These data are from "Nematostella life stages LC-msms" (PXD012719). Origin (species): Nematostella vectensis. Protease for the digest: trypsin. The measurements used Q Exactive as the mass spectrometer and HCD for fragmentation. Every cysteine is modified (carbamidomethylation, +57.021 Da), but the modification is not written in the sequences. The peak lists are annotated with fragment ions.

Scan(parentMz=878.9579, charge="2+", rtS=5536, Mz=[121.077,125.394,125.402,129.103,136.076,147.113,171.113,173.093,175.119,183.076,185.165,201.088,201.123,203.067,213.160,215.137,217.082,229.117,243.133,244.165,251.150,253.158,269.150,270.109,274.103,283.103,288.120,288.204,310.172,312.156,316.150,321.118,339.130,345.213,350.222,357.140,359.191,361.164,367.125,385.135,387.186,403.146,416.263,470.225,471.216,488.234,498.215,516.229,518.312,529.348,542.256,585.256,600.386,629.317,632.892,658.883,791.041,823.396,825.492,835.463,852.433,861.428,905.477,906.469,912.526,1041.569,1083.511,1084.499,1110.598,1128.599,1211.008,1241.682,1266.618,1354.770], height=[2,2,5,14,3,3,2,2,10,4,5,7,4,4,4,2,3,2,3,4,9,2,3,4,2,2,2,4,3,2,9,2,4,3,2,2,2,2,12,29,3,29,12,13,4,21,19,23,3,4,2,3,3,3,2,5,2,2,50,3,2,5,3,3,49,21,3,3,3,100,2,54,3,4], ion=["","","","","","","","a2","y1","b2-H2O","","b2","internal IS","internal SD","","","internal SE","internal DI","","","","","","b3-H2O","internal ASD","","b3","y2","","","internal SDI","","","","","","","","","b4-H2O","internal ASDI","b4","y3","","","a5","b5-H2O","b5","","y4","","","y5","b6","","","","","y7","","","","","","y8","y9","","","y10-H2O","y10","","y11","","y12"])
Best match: EASDIISESPQALQLR
Conf.: almost certain, 99%
Modified residues: none; Chemical formula: C74H125N21O28; Calculated monoisotopic mass: 1755.9003 Da; Bonds covered: 13 of 15; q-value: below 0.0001; Precursor neutral mass: 1755.901 Da; Order not fixed by the main ion series: E1-A2, P10-Q11